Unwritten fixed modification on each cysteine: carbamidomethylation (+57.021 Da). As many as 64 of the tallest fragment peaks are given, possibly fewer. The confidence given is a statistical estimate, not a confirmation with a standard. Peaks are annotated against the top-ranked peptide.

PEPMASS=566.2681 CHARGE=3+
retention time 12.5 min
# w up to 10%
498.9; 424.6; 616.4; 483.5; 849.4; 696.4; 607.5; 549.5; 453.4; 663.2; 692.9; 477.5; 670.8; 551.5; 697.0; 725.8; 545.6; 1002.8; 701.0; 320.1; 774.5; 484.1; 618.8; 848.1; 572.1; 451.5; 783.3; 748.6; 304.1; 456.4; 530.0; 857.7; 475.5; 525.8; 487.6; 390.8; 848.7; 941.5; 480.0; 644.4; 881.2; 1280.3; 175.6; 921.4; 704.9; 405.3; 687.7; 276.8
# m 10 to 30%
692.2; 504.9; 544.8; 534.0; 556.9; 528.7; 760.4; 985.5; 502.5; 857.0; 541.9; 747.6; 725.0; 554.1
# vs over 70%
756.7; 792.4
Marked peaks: 304.1 [y(2)]; 424.6 [y(7)++]; 504.9 [y(12)+++]; 528.7 [y(13)+++]; 618.8 [y(10)++]; 663.2 [y(5)]; 692.2 [y(11)++]; 756.7 [y(12)++]; 792.4 [y(13)++]; 849.4 [b(7)]
Likeliest peptide: IAEM(ox)M(ox)LQGKTEEER [0.99]
Mods: oxidation on M4 and oxidation on M5
Error: +1.0 ppm
Intensity explained: 42%
Source protein: Putative inner membrane protein DUF1819 (C8U37_11463, A0A2T5IHJ8)
Measured neutral mass: 1695.782 Da
Order not shown by the fragments: M5-Q7, G8-K9, T10-E12, E13-R14

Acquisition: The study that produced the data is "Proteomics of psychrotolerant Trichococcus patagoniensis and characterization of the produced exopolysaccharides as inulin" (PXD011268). Biological source: Trichococcus patagoniensis. Experimental condition: strain: DSM 18806T; material: cells; treatment: growth at 30 °C; extract: French press lysate, in-gel tryptic digest; fraction: gel slice d. Enzymatic digestion was performed using trypsin. Spectra from LTQ Orbitrap, fragmentation method CID. Fragments were measured at unit resolution, so match them within 0.5 m/z.